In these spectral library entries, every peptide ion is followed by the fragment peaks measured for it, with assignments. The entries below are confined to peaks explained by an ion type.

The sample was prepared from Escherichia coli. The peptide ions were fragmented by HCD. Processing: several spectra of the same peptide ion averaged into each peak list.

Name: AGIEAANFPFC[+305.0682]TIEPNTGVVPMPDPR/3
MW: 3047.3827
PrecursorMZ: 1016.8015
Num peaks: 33
212.103 5 internal PN
242.150 5 b3+
255.145 2 y2-NH3+
272.172 100 y2+
313.151 4 internal PNT
370.173 2 y3-NH3+
371.193 5 b4+
397.210 3 y7-H2O++
414.237 3 a5+
442.233 5 b5+
469.243 5 internal PNTGV
484.253 4 y4+
485.271 3 a6+
513.269 4 b6+
610.283 5 b7-NH3+
627.314 2 b7+
640.330 2 y12++
712.346 39 y6+
754.254 2 internal PFC[+305.0682]T
757.355 6 b8-NH3+
774.383 8 b8+
811.415 14 y7+
867.338 6 internal PFC[+305.0682]TI
910.486 3 y8+
967.505 10 y9+
1068.563 5 y10+
1182.608 3 y11+
1262.627 2 y12-NH3+
1279.651 32 y12+
1408.693 9 y13+
1521.777 2 y14+
1622.814 3 y15+
1769.762 2 b14+
Probability: 0.99

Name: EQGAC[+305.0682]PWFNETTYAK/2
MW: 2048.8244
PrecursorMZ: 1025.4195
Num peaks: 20
147.113 8 y1+
218.151 12 y2+
240.098 19 b2-H2O+
258.108 7 b2+
297.120 40 b3-H2O+
315.130 6 b3+
368.157 13 b4-H2O+
381.214 11 y3+
482.263 9 y4+
583.310 13 y5+
628.801 6 y10++
674.297 5 internal PWFNE
712.353 7 y6+
809.374 6 y7-NH3+
826.397 21 y7+
973.464 25 y8+
1159.544 12 y9+
1256.598 100 y10+
1664.682 9 y11+
1792.734 6 y13+
Probability: 0.99